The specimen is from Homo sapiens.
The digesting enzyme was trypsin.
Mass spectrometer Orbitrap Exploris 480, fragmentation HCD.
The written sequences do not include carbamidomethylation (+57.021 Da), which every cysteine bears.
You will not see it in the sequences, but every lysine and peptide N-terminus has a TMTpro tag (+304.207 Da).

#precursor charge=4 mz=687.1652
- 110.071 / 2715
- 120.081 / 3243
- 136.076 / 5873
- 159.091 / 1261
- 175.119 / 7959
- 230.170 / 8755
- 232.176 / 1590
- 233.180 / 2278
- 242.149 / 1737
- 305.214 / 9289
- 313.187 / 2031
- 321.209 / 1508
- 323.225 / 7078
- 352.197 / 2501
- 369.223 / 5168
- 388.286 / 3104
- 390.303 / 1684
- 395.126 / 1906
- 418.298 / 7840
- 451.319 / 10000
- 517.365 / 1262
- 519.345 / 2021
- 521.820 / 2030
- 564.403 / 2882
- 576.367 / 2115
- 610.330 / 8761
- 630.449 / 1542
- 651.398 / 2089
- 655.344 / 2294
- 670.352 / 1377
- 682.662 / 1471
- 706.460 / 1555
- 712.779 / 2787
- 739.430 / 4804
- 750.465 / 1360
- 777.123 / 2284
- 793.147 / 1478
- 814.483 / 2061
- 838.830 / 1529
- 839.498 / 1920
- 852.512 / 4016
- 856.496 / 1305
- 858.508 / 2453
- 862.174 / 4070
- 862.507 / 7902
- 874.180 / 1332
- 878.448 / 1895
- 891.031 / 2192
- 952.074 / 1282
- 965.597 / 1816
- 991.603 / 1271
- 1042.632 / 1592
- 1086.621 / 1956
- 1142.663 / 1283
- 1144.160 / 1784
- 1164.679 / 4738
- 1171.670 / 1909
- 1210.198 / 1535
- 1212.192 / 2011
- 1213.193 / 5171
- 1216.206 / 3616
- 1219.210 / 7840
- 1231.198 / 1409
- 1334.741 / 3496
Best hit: ITGYIIKYE(me)KPGSPPR
Est. probability: 65%
Runners-up: n/a
Observed mass: 2744.632 Da
Peak labels: 136.076 -> Y immonium, 175.119 -> y1+, 305.214 -> tag ion, 352.197 -> y3-NH3+, 369.223 -> y3+, 390.303 -> a1+, 418.298 -> b1+, 519.345 -> b2+, 521.820 -> y7++, 576.367 -> b3+, 610.330 -> y6+, 682.662 -> precursor-H2O++++, 712.779 -> b10+++, 739.430 -> b4+, 793.147 -> b13+++, 852.512 -> b5+, 891.031 -> y10++, 965.597 -> b6+, 1042.632 -> y7+, 1164.679 -> y15++